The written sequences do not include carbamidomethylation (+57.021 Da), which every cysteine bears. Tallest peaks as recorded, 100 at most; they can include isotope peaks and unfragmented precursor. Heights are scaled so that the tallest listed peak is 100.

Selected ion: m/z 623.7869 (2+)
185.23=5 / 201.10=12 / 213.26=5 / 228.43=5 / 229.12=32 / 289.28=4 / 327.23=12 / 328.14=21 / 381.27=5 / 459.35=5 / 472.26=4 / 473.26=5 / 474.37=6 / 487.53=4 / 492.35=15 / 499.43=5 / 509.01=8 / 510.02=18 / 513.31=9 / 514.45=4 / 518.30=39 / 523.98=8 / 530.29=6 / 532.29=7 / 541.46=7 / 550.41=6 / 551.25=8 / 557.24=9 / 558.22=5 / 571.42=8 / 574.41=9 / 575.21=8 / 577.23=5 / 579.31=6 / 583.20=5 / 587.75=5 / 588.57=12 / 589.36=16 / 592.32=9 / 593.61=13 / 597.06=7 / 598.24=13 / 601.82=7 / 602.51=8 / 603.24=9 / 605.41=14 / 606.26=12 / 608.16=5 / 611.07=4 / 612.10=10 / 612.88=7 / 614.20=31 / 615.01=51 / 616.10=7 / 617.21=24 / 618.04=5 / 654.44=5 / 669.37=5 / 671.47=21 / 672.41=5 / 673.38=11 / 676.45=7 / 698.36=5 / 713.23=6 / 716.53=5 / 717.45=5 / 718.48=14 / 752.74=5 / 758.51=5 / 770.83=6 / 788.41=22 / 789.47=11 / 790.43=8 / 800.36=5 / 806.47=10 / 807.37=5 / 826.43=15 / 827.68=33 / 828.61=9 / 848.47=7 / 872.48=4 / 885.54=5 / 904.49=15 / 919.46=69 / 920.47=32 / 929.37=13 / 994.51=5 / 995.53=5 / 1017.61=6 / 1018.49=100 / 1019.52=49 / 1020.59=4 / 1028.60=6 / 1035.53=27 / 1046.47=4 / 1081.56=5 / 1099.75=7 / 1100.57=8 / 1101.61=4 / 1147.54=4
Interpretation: VEVMDYEAYK
Est. probability: 0.99
Molecular formula: C56H83N11O19S
Precursor mass error: +0.4 ppm
Explained intensity: 41%
Bond coverage: 7 of 9
Protein match: Pyruvate:ferredoxin oxidoreductase (nifJ, A0AAC9W427)
Residues: 183-192
Protein's organism: Eubacterium limosum
Order not shown by the fragments: Y6-E7, A8-Y9
Assignments:
  381.27 y3
  673.38 y5
  788.41 y6
  919.46 y7
  1018.49 y8
  1147.54 y9
  229.12 b2
  328.14 b3
  459.35 b4
  1100.57 b9
  492.35 y4-18
  848.47 b7-18
  201.10 a2
  510.02 y8^2 or y4
  574.41 b5 or y9^2
  615.01 precursor-18^2
  789.47 y6+i
  920.47 y7+i
  1019.52 y8+i
  1101.61 b9+i

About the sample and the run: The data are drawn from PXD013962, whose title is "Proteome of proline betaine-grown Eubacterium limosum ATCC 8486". In terms of species, the sample is from Eubacterium limosum. Conditions of this sample: strain: ATCC 8486; material: cells; medium: defined medium with 50 mM proline betaine; treatment: growth substrate proline betaine. Proteolytic enzyme: trypsin. Instrument of acquisition: Orbitrap Fusion. MS2 resolution: low (0.5 m/z tolerance).